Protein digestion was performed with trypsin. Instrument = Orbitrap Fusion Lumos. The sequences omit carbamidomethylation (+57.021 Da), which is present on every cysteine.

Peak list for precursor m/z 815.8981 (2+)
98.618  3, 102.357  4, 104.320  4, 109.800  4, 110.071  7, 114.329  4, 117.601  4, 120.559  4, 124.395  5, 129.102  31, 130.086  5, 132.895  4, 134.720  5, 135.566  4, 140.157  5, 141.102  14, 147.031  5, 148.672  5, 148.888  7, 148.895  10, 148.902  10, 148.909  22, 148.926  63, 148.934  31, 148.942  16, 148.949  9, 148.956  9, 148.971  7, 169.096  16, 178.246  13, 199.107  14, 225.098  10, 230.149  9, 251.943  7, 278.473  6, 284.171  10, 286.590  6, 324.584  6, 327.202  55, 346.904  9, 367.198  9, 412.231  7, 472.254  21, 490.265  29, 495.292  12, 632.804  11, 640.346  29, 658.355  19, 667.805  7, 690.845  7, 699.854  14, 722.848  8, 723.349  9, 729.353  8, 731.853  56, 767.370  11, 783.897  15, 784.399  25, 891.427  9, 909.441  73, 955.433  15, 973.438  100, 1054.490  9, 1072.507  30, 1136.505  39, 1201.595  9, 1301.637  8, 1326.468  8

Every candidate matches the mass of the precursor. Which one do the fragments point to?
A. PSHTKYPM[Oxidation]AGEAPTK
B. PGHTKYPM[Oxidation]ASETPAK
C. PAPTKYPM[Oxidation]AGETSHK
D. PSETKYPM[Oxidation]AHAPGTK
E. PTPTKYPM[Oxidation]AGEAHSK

Candidate C. How many b and y ions match? 1 for A, 1 for B, 12 for C, 1 for D and 2 for E.

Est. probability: 0.95
Close rivals: PAPTKYP[Oxidation]MAGETSHK [0.05]
Ions assigned (top candidate):
284.171	y2
472.254	y4
729.353	y7
973.438	y9
1136.505	y10
632.804	y11 2+
731.853	y13 2+
767.370	y14 2+
169.096	b2
367.198	b4
495.292	b5
658.355	b6
129.102	y1-H2O
130.086	y1-NH3
909.441	y9-CH4SO
955.433	y9-H2O
1072.507	y10-CH4SO
699.854	y13-CH4SO 2+
722.848	y13-H2O 2+
640.346	b6-H2O
141.102	a2
783.897	parent-CH4SO 2+
327.202	internal-PTK
490.265	internal-PTKY
110.071	H immonium
723.349	y13-H2O 2+ M+1
784.399	parent-CH4SO 2+ M+1